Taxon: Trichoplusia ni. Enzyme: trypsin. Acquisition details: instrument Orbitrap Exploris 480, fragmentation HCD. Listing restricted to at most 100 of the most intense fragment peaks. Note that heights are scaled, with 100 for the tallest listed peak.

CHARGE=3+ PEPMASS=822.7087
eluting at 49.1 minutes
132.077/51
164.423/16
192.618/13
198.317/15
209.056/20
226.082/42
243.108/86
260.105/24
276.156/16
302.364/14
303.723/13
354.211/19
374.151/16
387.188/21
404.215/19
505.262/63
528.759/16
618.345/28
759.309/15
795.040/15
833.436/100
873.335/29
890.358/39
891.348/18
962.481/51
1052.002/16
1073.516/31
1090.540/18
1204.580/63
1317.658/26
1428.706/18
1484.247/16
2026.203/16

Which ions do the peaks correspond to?
b(2)-NH3 226.082, b(2) 243.108, int MQ 260.105, y(2) 276.156, int QNM 374.151, y(3)-NH3 387.188, y(3) 404.215, y(4) 505.262, y(5) 618.345, y(7) 833.436, b(9)-NH3 873.335, b(9) 890.358, y(8) 962.481, y(9)-NH3 1073.516, y(9) 1090.540, y(10) 1204.580, y(11) 1317.658, y(12)-NH3 1428.706

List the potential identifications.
{"NQSGSSSQNMQLNQESQLTQEK": "99%"}

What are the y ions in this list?
y2, y3, y4, y5, y7, y8, y9, y10 and y11.